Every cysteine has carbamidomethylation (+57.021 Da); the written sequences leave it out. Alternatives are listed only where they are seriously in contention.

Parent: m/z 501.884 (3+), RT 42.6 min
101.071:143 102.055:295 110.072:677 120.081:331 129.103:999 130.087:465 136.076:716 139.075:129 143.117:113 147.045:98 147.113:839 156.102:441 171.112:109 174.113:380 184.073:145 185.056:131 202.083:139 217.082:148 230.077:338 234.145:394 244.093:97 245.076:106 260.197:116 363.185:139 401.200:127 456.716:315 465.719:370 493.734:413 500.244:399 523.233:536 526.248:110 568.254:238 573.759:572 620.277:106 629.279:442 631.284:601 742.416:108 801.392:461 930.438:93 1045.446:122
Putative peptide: NDQTN(deam)EGIMHESK 0.99
Modified residues: deamidation on N5
Chemical formula: C59H94N18O26S
Calculated monoisotopic mass: 1502.6307 Da
Share of listed intensity explained: 72%
Source protein: Carbamoyl-phosphate synthase [ammonia], mitochondrial (CPS1, P31327)
Residues: 357-369
Species: Homo sapiens
Neutral mass: 1502.630 Da
Order taken from the database: N1-D2, G7-I8
Fragment matches:
101.071 143 imm Q
102.055 295 imm E
110.072 677 imm H
120.081 331 ?
129.103 999 y_1-H2O
130.087 465 y_1-NH3
136.076 716 ?
139.075 129 ?
143.117 113 int(GI-CO)
147.045 98 ?
147.113 839 y_1
156.102 441 ?
171.112 109 int(GI)
174.113 380 ?
184.073 145 ?
185.056 131 ?
202.083 139 a_2
217.082 148 int(TN(deam))
230.077 338 b_2
234.145 394 y_2
244.093 97 int(DQ)
245.076 106 int(N(deam)E)
260.197 116 ?
363.185 139 y_3
401.200 127 y_7²⁺
456.716 315 y_8-H2O²⁺
465.719 370 y_8²⁺
493.734 413 ?
500.244 399 y_4
523.233 536 y_9²⁺
526.248 110 ?
568.254 238 ?
573.759 572 y_10²⁺
620.277 106 ?
629.279 442 y_11-NH3²⁺
631.284 601 y_5
742.416 108 ?
801.392 461 y_7
930.438 93 y_8
1045.446 122 y_9

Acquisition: organism=Homo sapiens. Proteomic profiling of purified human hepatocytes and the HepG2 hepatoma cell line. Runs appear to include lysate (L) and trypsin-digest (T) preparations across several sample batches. Precursor fragmentation: HCD.